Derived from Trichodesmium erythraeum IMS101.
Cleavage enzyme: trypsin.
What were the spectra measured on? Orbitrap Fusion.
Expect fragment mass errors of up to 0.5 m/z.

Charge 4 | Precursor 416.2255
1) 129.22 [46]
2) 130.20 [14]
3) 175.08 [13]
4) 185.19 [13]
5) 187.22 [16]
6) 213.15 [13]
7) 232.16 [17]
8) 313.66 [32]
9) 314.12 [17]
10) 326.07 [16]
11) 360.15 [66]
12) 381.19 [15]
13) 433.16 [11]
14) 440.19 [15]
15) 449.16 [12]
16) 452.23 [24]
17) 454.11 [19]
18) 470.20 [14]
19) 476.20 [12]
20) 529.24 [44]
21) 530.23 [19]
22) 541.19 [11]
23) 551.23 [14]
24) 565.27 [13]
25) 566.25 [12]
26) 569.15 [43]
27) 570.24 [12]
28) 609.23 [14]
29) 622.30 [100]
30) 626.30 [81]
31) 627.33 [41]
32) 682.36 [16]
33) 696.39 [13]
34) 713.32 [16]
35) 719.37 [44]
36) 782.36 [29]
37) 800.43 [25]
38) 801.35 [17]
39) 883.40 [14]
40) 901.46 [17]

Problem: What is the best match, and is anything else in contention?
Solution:
1. GMHGGEIIIKPPAEGR: almost certain, 99%

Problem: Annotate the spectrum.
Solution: 175.08 y1; 232.16 y2; 313.66 y6^2; 326.07 b3; 440.19 b5; 529.24 y5; 530.23 y5 isotope; 541.19 a6; 551.23 b6-H2O; 569.15 b6; 570.24 b6 isotope; 626.30 y6; 627.33 y6 isotope; 682.36 b7

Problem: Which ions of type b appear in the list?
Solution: b3, b5, b6 and b7.

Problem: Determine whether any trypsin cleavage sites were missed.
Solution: No missed cleavages.

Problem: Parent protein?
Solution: glutamate synthase (ferredoxin) (Tery_0466, Q119A1), residues 1365 to 1380.

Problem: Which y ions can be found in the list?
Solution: y1, y2, y5 and y6.